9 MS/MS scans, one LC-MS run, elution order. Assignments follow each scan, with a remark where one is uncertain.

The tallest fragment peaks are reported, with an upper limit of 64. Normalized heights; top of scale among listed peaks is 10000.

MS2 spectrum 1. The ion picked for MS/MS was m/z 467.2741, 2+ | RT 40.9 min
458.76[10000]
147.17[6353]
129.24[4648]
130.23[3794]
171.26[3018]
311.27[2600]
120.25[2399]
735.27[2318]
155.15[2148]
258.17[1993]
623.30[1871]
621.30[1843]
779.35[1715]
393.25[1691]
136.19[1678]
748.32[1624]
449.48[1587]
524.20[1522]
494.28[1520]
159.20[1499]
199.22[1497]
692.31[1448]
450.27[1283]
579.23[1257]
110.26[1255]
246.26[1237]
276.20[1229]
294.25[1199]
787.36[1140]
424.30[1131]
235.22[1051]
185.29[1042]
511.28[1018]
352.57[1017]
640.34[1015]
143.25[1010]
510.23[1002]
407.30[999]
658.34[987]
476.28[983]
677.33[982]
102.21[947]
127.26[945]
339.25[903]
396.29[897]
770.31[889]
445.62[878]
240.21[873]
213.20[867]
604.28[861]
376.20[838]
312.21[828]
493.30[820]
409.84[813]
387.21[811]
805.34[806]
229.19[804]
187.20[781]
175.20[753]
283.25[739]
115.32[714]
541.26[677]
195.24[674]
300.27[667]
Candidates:
  [+26.0157]-KGVISFEK (90%)
Error: +0.6 ppm
Matched intensity: 46%
Cleavages seen: 6 of 7
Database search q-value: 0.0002
Measured neutral mass: 932.534 Da
Peak assignments:
458.76[10000] p-H2O++
147.17[6353] y1
129.24[4648] y1-H2O
130.23[3794] n/a
171.26[3018] n/a
311.27[2600] b3
120.25[2399] immonium F
735.27[2318] n/a
155.15[2148] b1
258.17[1993] y2-H2O
623.30[1871] y5
621.30[1843] n/a
779.35[1715] y7
393.25[1691] n/a
136.19[1678] n/a
748.32[1624] n/a
449.48[1587] n/a
524.20[1522] n/a
494.28[1520] b5-NH3
159.20[1499] n/a
199.22[1497] n/a
692.31[1448] n/a
450.27[1283] n/a
579.23[1257] n/a
110.26[1255] n/a
246.26[1237] n/a
276.20[1229] y2
294.25[1199] b3-NH3
787.36[1140] n/a
424.30[1131] b4
235.22[1051] n/a
185.29[1042] n/a
511.28[1018] b5
352.57[1017] n/a
640.34[1015] n/a
143.25[1010] n/a
510.23[1002] y4
407.30[999] b4-NH3
658.34[987] b6
476.28[983] n/a
677.33[982] n/a
102.21[947] n/a
127.26[945] n/a
339.25[903] n/a
396.29[897] n/a
770.31[889] n/a
445.62[878] n/a
240.21[873] n/a
213.20[867] n/a
604.28[861] n/a
376.20[838] n/a
312.21[828] n/a
493.30[820] b5-H2O or y4-NH3
409.84[813] n/a
387.21[811] n/a
805.34[806] n/a
229.19[804] n/a
187.20[781] n/a
175.20[753] n/a
283.25[739] a3
115.32[714] n/a
541.26[677] n/a
195.24[674] b2-NH3
300.27[667] n/a

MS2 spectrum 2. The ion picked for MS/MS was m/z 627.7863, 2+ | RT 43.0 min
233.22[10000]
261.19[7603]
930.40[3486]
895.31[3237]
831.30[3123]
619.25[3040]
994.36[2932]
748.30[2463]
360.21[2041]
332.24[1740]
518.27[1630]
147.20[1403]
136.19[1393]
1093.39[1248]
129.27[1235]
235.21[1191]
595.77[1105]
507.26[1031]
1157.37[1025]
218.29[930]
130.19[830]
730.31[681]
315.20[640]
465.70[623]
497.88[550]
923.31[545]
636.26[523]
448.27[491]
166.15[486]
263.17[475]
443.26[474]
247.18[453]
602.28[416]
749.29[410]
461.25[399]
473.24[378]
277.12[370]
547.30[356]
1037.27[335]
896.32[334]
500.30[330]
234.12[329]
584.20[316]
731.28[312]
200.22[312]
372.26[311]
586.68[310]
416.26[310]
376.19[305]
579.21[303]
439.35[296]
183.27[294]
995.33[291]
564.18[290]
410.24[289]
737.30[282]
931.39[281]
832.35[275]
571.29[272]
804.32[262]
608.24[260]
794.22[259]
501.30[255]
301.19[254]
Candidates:
  PYVM[+15.9949]ETGENAK (99%)
Error: -1.4 ppm
Matched intensity: 67%
Cleavages seen: 10 of 10
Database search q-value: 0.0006
Measured neutral mass: 1253.558 Da
Peak assignments:
233.22[10000] a2
261.19[7603] b2
930.40[3486] n/a
895.31[3237] y8
831.30[3123] n/a
619.25[3040] n/a
994.36[2932] y9
748.30[2463] y7
360.21[2041] b3
332.24[1740] y3 or a3
518.27[1630] y5
147.20[1403] y1
136.19[1393] immonium Y
1093.39[1248] n/a
129.27[1235] y1-H2O
235.21[1191] n/a
595.77[1105] n/a
507.26[1031] b4
1157.37[1025] y10
218.29[930] y2
130.19[830] n/a
730.31[681] y7-H2O
315.20[640] y3-NH3
465.70[623] n/a
497.88[550] y9++
923.31[545] b8
636.26[523] b5
448.27[491] y8++
166.15[486] n/a
263.17[475] n/a
443.26[474] y4-H2O
247.18[453] n/a
602.28[416] y6-NH3
749.29[410] y7 13C
461.25[399] y4
473.24[378] n/a
277.12[370] n/a
547.30[356] n/a
1037.27[335] b9
896.32[334] y8 13C
500.30[330] y5-H2O
234.12[329] n/a
584.20[316] n/a
731.28[312] n/a
200.22[312] y2-H2O
372.26[311] n/a
586.68[310] n/a
416.26[310] n/a
376.19[305] n/a
579.21[303] n/a
439.35[296] n/a
183.27[294] n/a
995.33[291] y9 13C
564.18[290] n/a
410.24[289] n/a
737.30[282] b6
931.39[281] n/a
832.35[275] n/a
571.29[272] n/a
804.32[262] n/a
608.24[260] n/a
794.22[259] b7
501.30[255] n/a
301.19[254] n/a

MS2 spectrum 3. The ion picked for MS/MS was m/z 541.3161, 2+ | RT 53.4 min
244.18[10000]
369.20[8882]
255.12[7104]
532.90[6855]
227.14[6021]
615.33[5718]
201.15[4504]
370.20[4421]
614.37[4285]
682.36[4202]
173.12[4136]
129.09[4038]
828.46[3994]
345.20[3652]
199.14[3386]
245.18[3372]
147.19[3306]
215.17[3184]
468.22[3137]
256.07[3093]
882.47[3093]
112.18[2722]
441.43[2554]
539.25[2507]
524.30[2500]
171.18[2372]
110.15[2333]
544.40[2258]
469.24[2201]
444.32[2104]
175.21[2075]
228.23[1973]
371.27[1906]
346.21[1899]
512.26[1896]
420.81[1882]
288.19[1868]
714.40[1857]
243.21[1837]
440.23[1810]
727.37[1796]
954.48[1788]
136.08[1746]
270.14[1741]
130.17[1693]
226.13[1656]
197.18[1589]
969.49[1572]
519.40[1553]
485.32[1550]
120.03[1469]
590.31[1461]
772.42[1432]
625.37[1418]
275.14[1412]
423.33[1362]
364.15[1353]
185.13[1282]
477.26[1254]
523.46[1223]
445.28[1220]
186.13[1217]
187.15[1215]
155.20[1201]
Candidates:
  [+26.0157]-LDNVAVVTPK (90%)
Error: -0.2 ppm
Matched intensity: 35%
Cleavages seen: 8 of 9
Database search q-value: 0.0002
Measured neutral mass: 1080.618 Da
Peak assignments:
244.18[10000] y2
369.20[8882] b3
255.12[7104] b2
532.90[6855] n/a
227.14[6021] a2
615.33[5718] n/a
201.15[4504] n/a
370.20[4421] n/a
614.37[4285] y6
682.36[4202] n/a
173.12[4136] n/a
129.09[4038] y1-H2O
828.46[3994] n/a
345.20[3652] y3
199.14[3386] n/a
245.18[3372] n/a
147.19[3306] y1
215.17[3184] n/a
468.22[3137] b4
256.07[3093] n/a
882.47[3093] n/a
112.18[2722] a1
441.43[2554] n/a
539.25[2507] b5
524.30[2500] n/a
171.18[2372] n/a
110.15[2333] n/a
544.40[2258] n/a
469.24[2201] n/a
444.32[2104] y4
175.21[2075] n/a
228.23[1973] n/a
371.27[1906] n/a
346.21[1899] n/a
512.26[1896] n/a
420.81[1882] n/a
288.19[1868] n/a
714.40[1857] n/a
243.21[1837] n/a
440.23[1810] a4
727.37[1796] n/a
954.48[1788] n/a
136.08[1746] n/a
270.14[1741] n/a
130.17[1693] n/a
226.13[1656] y2-H2O
197.18[1589] n/a
969.49[1572] n/a
519.40[1553] n/a
485.32[1550] n/a
120.03[1469] n/a
590.31[1461] n/a
772.42[1432] n/a
625.37[1418] n/a
275.14[1412] n/a
423.33[1362] n/a
364.15[1353] n/a
185.13[1282] n/a
477.26[1254] n/a
523.46[1223] n/a
445.28[1220] n/a
186.13[1217] n/a
187.15[1215] n/a
155.20[1201] n/a

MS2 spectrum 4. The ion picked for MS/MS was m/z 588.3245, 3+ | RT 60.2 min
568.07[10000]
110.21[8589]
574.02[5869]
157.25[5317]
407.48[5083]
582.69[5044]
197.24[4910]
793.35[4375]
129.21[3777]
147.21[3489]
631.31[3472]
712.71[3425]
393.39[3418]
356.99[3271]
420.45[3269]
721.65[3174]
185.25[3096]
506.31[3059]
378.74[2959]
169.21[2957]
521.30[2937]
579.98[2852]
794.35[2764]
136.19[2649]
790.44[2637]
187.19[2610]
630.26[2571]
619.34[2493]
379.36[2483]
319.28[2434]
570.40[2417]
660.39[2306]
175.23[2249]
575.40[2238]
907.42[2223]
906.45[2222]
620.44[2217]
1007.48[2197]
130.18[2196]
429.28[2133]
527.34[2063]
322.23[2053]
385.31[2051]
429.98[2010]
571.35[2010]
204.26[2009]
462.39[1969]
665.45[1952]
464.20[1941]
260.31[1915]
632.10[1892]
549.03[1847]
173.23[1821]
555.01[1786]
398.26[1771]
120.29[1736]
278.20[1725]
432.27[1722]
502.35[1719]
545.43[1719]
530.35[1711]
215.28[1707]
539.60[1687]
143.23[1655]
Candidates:
  [+26.0157]-TGHALLHTLYQQNLK (85%)
  anything else (15%)
Error: -0.5 ppm
Matched intensity: 45%
Cleavages seen: 13 of 14
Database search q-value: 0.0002
Measured neutral mass: 1761.952 Da
Peak assignments:
568.07[10000] n/a
110.21[8589] immonium H
574.02[5869] n/a
157.25[5317] a2
407.48[5083] n/a
582.69[5044] p-H2O+++
197.24[4910] b4++
793.35[4375] y6
129.21[3777] y1-H2O
147.21[3489] y1
631.31[3472] b11++
712.71[3425] n/a
393.39[3418] b4
356.99[3271] n/a
420.45[3269] n/a
721.65[3174] y12++
185.25[3096] b2
506.31[3059] b5
378.74[2959] b7++ or b10+++
169.21[2957] n/a
521.30[2937] n/a
579.98[2852] n/a
794.35[2764] y6 13C
136.19[2649] immonium Y
790.44[2637] n/a
187.19[2610] n/a
630.26[2571] y5
619.34[2493] b6
379.36[2483] n/a
319.28[2434] n/a
570.40[2417] n/a
660.39[2306] n/a
175.23[2249] n/a
575.40[2238] n/a
907.42[2223] n/a
906.45[2222] y7
620.44[2217] n/a
1007.48[2197] y8
130.18[2196] n/a
429.28[2133] b8++
527.34[2063] y13+++
322.23[2053] b3
385.31[2051] n/a
429.98[2010] n/a
571.35[2010] n/a
204.26[2009] n/a
462.39[1969] n/a
665.45[1952] n/a
464.20[1941] b12+++
260.31[1915] y2
632.10[1892] n/a
549.03[1847] n/a
173.23[1821] n/a
555.01[1786] n/a
398.26[1771] n/a
120.29[1736] n/a
278.20[1725] n/a
432.27[1722] n/a
502.35[1719] y4
545.43[1719] n/a
530.35[1711] n/a
215.28[1707] n/a
539.60[1687] n/a
143.23[1655] n/a

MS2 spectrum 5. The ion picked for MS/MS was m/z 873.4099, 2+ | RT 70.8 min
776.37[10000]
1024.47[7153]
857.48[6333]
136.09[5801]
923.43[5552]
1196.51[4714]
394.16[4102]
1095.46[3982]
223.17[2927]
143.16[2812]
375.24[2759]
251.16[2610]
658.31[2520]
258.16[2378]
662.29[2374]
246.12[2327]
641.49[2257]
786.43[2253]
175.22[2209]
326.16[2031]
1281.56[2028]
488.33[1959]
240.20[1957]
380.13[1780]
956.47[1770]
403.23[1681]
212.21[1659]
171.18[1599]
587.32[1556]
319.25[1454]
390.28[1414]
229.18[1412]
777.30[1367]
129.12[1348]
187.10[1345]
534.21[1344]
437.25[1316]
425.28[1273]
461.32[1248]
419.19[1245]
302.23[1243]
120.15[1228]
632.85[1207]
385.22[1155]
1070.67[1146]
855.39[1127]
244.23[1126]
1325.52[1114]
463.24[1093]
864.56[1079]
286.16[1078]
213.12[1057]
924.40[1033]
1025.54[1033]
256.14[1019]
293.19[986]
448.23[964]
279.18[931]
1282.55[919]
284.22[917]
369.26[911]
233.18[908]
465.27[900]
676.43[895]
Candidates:
  GISYETATFPW[+31.9898]AASGR (90%)
Error: -0.2 ppm
Matched intensity: 48%
Cleavages seen: 12 of 15
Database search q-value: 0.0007
Measured neutral mass: 1744.805 Da
Peak assignments:
776.37[10000] y7
1024.47[7153] y9
857.48[6333] n/a
136.09[5801] immonium Y
923.43[5552] y8
1196.51[4714] y11
394.16[4102] n/a
1095.46[3982] y10
223.17[2927] n/a
143.16[2812] a2
375.24[2759] n/a
251.16[2610] n/a
658.31[2520] n/a
258.16[2378] b3
662.29[2374] y6-NH3
246.12[2327] n/a
641.49[2257] n/a
786.43[2253] n/a
175.22[2209] y1
326.16[2031] n/a
1281.56[2028] n/a
488.33[1959] n/a
240.20[1957] b3-H2O
380.13[1780] n/a
956.47[1770] n/a
403.23[1681] b4-H2O
212.21[1659] n/a
171.18[1599] b2
587.32[1556] n/a
319.25[1454] y3
390.28[1414] y4
229.18[1412] n/a
777.30[1367] y7 13C
129.12[1348] n/a
187.10[1345] n/a
534.21[1344] n/a
437.25[1316] n/a
425.28[1273] n/a
461.32[1248] y5
419.19[1245] n/a
302.23[1243] n/a
120.15[1228] immonium F
632.85[1207] n/a
385.22[1155] n/a
1070.67[1146] n/a
855.39[1127] n/a
244.23[1126] n/a
1325.52[1114] y12
463.24[1093] n/a
864.56[1079] p-H2O++
286.16[1078] n/a
213.12[1057] n/a
924.40[1033] y8 13C
1025.54[1033] y9 13C
256.14[1019] n/a
293.19[986] n/a
448.23[964] n/a
279.18[931] n/a
1282.55[919] n/a
284.22[917] n/a
369.26[911] n/a
233.18[908] n/a
465.27[900] n/a
676.43[895] n/a

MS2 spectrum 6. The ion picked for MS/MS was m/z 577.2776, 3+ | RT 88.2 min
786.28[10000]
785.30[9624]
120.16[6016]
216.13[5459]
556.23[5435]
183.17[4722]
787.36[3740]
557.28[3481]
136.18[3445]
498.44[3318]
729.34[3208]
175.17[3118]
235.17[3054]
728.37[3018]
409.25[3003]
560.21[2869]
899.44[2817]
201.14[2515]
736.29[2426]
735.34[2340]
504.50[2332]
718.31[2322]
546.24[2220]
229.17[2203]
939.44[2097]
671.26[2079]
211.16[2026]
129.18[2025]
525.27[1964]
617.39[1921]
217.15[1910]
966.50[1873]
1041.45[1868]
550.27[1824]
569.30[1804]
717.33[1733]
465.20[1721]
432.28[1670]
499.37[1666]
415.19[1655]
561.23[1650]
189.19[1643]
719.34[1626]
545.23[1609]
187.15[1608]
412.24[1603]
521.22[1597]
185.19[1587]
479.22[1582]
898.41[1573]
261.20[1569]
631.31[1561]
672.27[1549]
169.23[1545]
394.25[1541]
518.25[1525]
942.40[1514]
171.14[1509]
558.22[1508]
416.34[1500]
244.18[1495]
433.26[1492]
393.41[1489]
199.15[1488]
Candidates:
  M[+15.9949]LLPDTVGTGGDSH[+57.0215]TR (70%)
  anything else (30%)
Measured neutral mass: 1728.811 Da
Peak assignments:
786.28[10000] y7
785.30[9624] n/a
120.16[6016] a1
216.13[5459] n/a
556.23[5435] n/a
183.17[4722] n/a
787.36[3740] y7 13C
557.28[3481] n/a
136.18[3445] n/a
498.44[3318] n/a
729.34[3208] y6
175.17[3118] y1
235.17[3054] n/a
728.37[3018] n/a
409.25[3003] n/a
560.21[2869] n/a
899.44[2817] n/a
201.14[2515] n/a
736.29[2426] n/a
735.34[2340] y14++
504.50[2332] n/a
718.31[2322] n/a
546.24[2220] n/a
229.17[2203] n/a
939.44[2097] n/a
671.26[2079] n/a
211.16[2026] n/a
129.18[2025] n/a
525.27[1964] n/a
617.39[1921] n/a
217.15[1910] n/a
966.50[1873] n/a
1041.45[1868] n/a
550.27[1824] n/a
569.30[1804] n/a
717.33[1733] n/a
465.20[1721] n/a
432.28[1670] n/a
499.37[1666] n/a
415.19[1655] n/a
561.23[1650] n/a
189.19[1643] n/a
719.34[1626] n/a
545.23[1609] n/a
187.15[1608] n/a
412.24[1603] n/a
521.22[1597] n/a
185.19[1587] n/a
479.22[1582] n/a
898.41[1573] n/a
261.20[1569] b2
631.31[1561] n/a
672.27[1549] n/a
169.23[1545] n/a
394.25[1541] n/a
518.25[1525] n/a
942.40[1514] n/a
171.14[1509] n/a
558.22[1508] n/a
416.34[1500] n/a
244.18[1495] n/a
433.26[1492] n/a
393.41[1489] n/a
199.15[1488] n/a

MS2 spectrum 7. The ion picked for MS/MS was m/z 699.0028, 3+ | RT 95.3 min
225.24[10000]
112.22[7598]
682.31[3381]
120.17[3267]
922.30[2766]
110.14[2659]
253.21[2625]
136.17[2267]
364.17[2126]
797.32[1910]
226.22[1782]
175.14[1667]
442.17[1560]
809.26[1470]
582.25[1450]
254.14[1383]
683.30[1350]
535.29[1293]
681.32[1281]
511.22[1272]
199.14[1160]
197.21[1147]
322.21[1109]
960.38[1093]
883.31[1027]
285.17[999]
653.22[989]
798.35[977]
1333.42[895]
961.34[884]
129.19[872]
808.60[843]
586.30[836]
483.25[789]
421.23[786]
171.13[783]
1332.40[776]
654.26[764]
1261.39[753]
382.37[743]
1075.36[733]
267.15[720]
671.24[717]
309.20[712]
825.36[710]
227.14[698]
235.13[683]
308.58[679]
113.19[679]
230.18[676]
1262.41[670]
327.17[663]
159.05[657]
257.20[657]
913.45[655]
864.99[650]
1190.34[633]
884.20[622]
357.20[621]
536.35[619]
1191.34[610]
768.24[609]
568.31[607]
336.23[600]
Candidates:
  [+26.0157]-ILPEHFAADDYDFNVFR (85%)
  anything else (15%)
Error: +0.9 ppm
Matched intensity: 59%
Cleavages seen: 12 of 16
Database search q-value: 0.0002
Measured neutral mass: 2093.987 Da
Peak assignments:
225.24[10000] a2
112.22[7598] a1
682.31[3381] y5
120.17[3267] immonium F
922.30[2766] y15++
110.14[2659] immonium H
253.21[2625] b2
136.17[2267] immonium Y
364.17[2126] n/a
797.32[1910] y6
226.22[1782] n/a
175.14[1667] y1
442.17[1560] n/a
809.26[1470] y13++
582.25[1450] n/a
254.14[1383] n/a
683.30[1350] y5 13C
535.29[1293] y4
681.32[1281] n/a
511.22[1272] b9++
199.14[1160] n/a
197.21[1147] n/a
322.21[1109] y2
960.38[1093] y7
883.31[1027] n/a
285.17[999] n/a
653.22[989] n/a
798.35[977] y6 13C
1333.42[895] n/a
961.34[884] n/a
129.19[872] n/a
808.60[843] n/a
586.30[836] n/a
483.25[789] n/a
421.23[786] y3
171.13[783] n/a
1332.40[776] n/a
654.26[764] n/a
1261.39[753] n/a
382.37[743] b6++
1075.36[733] y8
267.15[720] n/a
671.24[717] n/a
309.20[712] n/a
825.36[710] n/a
227.14[698] n/a
235.13[683] b2-H2O
308.58[679] b5++
113.19[679] n/a
230.18[676] n/a
1262.41[670] n/a
327.17[663] n/a
159.05[657] n/a
257.20[657] n/a
913.45[655] n/a
864.99[650] n/a
1190.34[633] n/a
884.20[622] n/a
357.20[621] n/a
536.35[619] y4 13C
1191.34[610] n/a
768.24[609] n/a
568.31[607] b10++
336.23[600] n/a

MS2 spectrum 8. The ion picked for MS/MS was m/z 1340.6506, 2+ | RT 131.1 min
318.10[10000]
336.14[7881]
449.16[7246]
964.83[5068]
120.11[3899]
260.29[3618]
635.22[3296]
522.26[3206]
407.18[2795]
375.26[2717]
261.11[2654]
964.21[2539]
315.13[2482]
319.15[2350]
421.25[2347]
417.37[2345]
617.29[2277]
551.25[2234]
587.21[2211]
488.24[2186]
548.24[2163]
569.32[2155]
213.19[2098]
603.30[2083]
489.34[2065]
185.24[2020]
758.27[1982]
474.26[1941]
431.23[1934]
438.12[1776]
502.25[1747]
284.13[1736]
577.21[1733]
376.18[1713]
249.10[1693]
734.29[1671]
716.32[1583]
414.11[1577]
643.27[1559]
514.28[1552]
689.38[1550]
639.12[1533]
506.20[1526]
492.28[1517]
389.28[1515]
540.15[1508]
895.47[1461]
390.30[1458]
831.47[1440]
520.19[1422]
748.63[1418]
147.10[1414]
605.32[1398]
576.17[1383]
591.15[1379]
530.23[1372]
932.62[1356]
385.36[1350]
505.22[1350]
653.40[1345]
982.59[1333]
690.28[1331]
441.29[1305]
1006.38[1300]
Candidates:
  STFIVGFPGETEEDFQM[+15.9949]LLDFLK selected as M+1 (99%)
Matched intensity: 48%
Cleavages seen: 11 of 22
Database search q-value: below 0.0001
Measured neutral mass: 2679.287 Da (M+1 peak)
Peak assignments:
318.10[10000] b3-H2O
336.14[7881] b3
449.16[7246] b4
964.83[5068] y16++
120.11[3899] immonium F
260.29[3618] y2
635.22[3296] y5
522.26[3206] y4
407.18[2795] y3
375.26[2717] n/a
261.11[2654] n/a
964.21[2539] n/a
315.13[2482] n/a
319.15[2350] n/a
421.25[2347] a4
417.37[2345] n/a
617.29[2277] y5-H2O
551.25[2234] n/a
587.21[2211] b6-H2O
488.24[2186] n/a
548.24[2163] b5
569.32[2155] n/a
213.19[2098] n/a
603.30[2083] n/a
489.34[2065] n/a
185.24[2020] n/a
758.27[1982] n/a
474.26[1941] n/a
431.23[1934] b4-H2O
438.12[1776] n/a
502.25[1747] n/a
284.13[1736] n/a
577.21[1733] n/a
376.18[1713] n/a
249.10[1693] n/a
734.29[1671] b7-H2O
716.32[1583] n/a
414.11[1577] n/a
643.27[1559] n/a
514.28[1552] n/a
689.38[1550] n/a
639.12[1533] n/a
506.20[1526] n/a
492.28[1517] n/a
389.28[1515] n/a
540.15[1508] n/a
895.47[1461] y7
390.30[1458] n/a
831.47[1440] b8-H2O
520.19[1422] a5
748.63[1418] n/a
147.10[1414] y1
605.32[1398] b6
576.17[1383] n/a
591.15[1379] n/a
530.23[1372] b5-H2O
932.62[1356] n/a
385.36[1350] n/a
505.22[1350] y4-NH3
653.40[1345] n/a
982.59[1333] n/a
690.28[1331] n/a
441.29[1305] n/a
1006.38[1300] n/a

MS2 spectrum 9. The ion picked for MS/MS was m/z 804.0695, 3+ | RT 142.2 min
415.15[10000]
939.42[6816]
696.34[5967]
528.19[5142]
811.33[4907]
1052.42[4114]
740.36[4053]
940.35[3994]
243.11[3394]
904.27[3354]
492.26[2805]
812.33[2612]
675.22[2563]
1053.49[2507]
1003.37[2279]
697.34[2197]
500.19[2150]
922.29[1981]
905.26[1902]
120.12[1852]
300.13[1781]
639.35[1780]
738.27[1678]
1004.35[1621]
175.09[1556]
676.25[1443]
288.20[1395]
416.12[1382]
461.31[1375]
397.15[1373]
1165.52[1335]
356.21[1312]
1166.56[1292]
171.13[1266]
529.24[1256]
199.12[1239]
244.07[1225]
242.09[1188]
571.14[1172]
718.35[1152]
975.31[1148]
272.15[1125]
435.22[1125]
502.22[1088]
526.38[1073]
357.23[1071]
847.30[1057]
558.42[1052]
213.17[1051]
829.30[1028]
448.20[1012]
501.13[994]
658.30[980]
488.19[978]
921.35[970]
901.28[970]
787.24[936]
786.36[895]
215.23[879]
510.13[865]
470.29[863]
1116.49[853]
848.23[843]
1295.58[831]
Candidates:
  [+26.0157]-SGEDIFGDGVLEILQDGFGFLR (80%)
  anything else (20%)
Measured neutral mass: 2409.187 Da
Peak assignments:
415.15[10000] b4
939.42[6816] y8
696.34[5967] y6
528.19[5142] b5
811.33[4907] y7
1052.42[4114] y9
740.36[4053] n/a
940.35[3994] y8 13C
243.11[3394] n/a
904.27[3354] b9
492.26[2805] y4
812.33[2612] y7 13C
675.22[2563] b6
1053.49[2507] y9 13C
1003.37[2279] b10
697.34[2197] y6 13C
500.19[2150] a5
922.29[1981] n/a
905.26[1902] b9 13C
120.12[1852] immonium F
300.13[1781] b3
639.35[1780] y5
738.27[1678] n/a
1004.35[1621] b10 13C
175.09[1556] y1
676.25[1443] b6 13C
288.20[1395] y2
416.12[1382] b4 13C
461.31[1375] n/a
397.15[1373] n/a
1165.52[1335] y10
356.21[1312] n/a
1166.56[1292] n/a
171.13[1266] b2
529.24[1256] b5 13C
199.12[1239] n/a
244.07[1225] n/a
242.09[1188] n/a
571.14[1172] n/a
718.35[1152] n/a
975.31[1148] n/a
272.15[1125] a3
435.22[1125] y3
502.22[1088] n/a
526.38[1073] n/a
357.23[1071] n/a
847.30[1057] b8
558.42[1052] n/a
213.17[1051] n/a
829.30[1028] b8-H2O
448.20[1012] n/a
501.13[994] n/a
658.30[980] n/a
488.19[978] n/a
921.35[970] n/a
901.28[970] n/a
787.24[936] n/a
786.36[895] n/a
215.23[879] n/a
510.13[865] b5-H2O
470.29[863] y8++
1116.49[853] b11
848.23[843] n/a
1295.58[831] n/a

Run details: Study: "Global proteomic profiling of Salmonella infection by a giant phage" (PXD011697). The sample is from Salmonella phage SPN3US. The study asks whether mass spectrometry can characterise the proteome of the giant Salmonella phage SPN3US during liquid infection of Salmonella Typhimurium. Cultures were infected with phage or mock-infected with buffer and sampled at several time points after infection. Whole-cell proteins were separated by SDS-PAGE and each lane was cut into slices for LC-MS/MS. Experimental condition: material: cells; medium: M9CA medium with glucose. Peptides were generated by digestion with trypsin. Spectra from Orbitrap Fusion Lumos. Expect fragment mass errors of up to 0.5 m/z.